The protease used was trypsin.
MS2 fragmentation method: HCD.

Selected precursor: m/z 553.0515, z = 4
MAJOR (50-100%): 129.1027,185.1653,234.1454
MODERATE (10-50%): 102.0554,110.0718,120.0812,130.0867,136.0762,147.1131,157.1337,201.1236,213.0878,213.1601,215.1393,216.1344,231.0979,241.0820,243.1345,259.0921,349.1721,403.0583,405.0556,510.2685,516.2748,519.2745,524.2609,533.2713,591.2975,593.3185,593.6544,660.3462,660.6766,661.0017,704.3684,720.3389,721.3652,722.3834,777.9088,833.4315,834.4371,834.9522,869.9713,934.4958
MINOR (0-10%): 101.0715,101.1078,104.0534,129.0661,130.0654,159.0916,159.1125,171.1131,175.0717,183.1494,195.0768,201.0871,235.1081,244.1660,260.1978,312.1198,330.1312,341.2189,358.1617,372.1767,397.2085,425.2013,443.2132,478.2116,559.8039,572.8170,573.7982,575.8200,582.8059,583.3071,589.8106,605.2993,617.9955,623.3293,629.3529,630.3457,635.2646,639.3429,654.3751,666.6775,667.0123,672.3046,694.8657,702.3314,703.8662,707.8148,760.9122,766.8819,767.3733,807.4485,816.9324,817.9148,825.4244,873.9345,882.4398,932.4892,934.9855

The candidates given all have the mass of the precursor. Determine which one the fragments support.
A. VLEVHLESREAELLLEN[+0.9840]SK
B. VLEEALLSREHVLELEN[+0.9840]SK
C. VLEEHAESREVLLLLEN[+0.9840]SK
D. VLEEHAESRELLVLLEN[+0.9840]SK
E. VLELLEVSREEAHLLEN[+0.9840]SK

The answer is B, VLEEALLSREHVLELEN[+0.9840]SK.

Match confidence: confident, 99%
Labelled peaks: y1 = 147.11; y2 = 234.15; y3 = 349.17; y4 = 478.21; y5 = 591.30; y6 = 720.34; y7 = 833.43; y8 = 932.49; y12^2 = 721.37; y13^2 = 777.91; y14^2 = 834.44; y15^2 = 869.97; y16^2 = 934.50; y16^3 = 623.33; b2 = 213.16; b11^2 = 639.34; y1-H2O = 129.10; y1-NH3 = 130.09; y2-H2O = 216.13; y4-NH3^2 = 231.10; y6-H2O = 702.33; b11-H2O^2 = 630.35; a2 = 185.17; int. EA = 201.09; int. LS = 201.12; int. LE-CO = 215.14; int. EE-H2O = 241.08; int. LE = 243.13; int. EE = 259.09; int. EEA-H2O = 312.12; int. EEA = 330.13; int. LEN[+0.9840] = 358.16; int. LEE = 372.18; int. LEEA = 443.21; imm K = 101.11; imm E = 102.06; imm H = 110.07